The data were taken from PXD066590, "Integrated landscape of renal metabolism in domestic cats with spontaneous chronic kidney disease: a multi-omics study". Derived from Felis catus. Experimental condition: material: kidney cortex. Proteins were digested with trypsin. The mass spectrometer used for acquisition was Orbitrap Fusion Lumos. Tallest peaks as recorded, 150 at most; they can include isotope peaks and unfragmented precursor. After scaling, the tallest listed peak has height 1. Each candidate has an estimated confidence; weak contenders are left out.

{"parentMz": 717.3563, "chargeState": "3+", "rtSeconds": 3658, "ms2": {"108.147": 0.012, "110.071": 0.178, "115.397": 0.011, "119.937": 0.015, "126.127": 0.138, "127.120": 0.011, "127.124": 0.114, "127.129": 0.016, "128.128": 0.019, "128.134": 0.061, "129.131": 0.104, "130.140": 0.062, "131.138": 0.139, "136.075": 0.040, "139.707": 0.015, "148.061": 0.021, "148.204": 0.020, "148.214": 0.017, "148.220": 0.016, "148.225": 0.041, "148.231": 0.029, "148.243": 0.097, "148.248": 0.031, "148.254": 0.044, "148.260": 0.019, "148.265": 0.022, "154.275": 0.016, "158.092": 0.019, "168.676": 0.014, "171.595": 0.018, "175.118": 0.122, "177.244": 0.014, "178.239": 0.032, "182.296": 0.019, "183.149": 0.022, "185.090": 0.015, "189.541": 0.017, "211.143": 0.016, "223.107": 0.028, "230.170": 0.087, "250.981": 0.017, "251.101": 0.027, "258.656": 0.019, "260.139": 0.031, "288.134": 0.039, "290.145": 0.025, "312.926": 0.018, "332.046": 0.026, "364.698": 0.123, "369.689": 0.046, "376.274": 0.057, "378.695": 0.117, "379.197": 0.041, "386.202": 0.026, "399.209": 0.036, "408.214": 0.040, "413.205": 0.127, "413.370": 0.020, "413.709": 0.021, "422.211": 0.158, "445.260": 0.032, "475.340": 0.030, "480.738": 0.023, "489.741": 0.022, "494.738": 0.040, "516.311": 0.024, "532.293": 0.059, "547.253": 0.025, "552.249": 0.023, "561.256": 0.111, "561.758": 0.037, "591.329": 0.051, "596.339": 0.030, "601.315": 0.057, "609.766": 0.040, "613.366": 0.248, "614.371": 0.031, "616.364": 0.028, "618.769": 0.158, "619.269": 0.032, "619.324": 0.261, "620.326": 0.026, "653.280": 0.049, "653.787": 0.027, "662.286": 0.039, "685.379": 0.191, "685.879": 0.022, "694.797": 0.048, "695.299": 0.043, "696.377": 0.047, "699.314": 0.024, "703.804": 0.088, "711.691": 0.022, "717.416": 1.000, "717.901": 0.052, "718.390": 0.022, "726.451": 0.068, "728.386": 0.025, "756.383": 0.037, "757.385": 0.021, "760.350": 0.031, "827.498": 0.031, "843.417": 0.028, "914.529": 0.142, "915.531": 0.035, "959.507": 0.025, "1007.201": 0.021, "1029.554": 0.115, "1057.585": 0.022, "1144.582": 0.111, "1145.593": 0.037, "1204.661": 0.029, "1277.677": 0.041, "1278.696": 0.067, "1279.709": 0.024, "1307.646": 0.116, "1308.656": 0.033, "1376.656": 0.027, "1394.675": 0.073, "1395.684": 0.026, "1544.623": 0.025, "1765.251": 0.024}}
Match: (+229.16)-SQSSHSYDDSTLPLIDR, 0.99
Mass error: -0.9 ppm; Backbone bonds with an ion: 14 of 16; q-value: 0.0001; Protein match: Catenin delta 1 (CTNND1, A0ABI8A0H2); Organism: Felis catus; Neutral mass: 2149.047 Da
Peaks accounted for:
b4: 619.324
y5: 613.366
imm H: 110.071
b6^2+: 422.211
b9^2+: 618.769
y8: 914.529
tag reporter: 131.138
tag reporter: 126.127
b6-H2O^2+: 413.205
y1: 175.118
b5^2+: 378.695
y11: 1307.646
y9: 1029.554
tag reporter: 127.124
b8^2+: 561.256
y10: 1144.582
tag reporter: 129.131
b11-H2O^2+: 703.804
cleaved tag: 230.170
y12: 1394.675
y6: 726.451
tag reporter: 130.140
tag reporter: 128.134
b3: 532.293
b4-H2O: 601.315
a4: 591.329
b10-H2O^2+: 653.280
b5-H2O^2+: 369.689
b5^2+ isotope: 379.197
b7-H2O^2+: 494.738
b9-H2O^2+: 609.766
imm Y: 136.075
b10^2+: 662.286
b8^2+ isotope: 561.758
y10 isotope: 1145.593
b5: 756.383
y8 isotope: 915.531
y11 isotope: 1308.656
b9^2+ isotope: 619.269
b2: 445.260
y5 isotope: 614.371
y7: 827.498
b12-H2O^2+: 760.350
y5-NH3: 596.339
b6: 843.417
int. SY-CO: 223.107
int. SY: 251.101
b10-H2O^2+ isotope: 653.787
y12-H2O: 1376.656
y12 isotope: 1395.684
b4 isotope: 620.326
y3-NH3: 386.202
a5: 728.386
y2: 290.145
y4: 516.311
b8-H2O^2+: 552.249
int. LP-CO: 183.149
b5 isotope: 757.385
b6-H2O^2+ isotope: 413.709
y1-NH3: 158.092
tag reporter: 128.128
tag reporter: 127.129
int. LP: 211.143
tag reporter: 127.120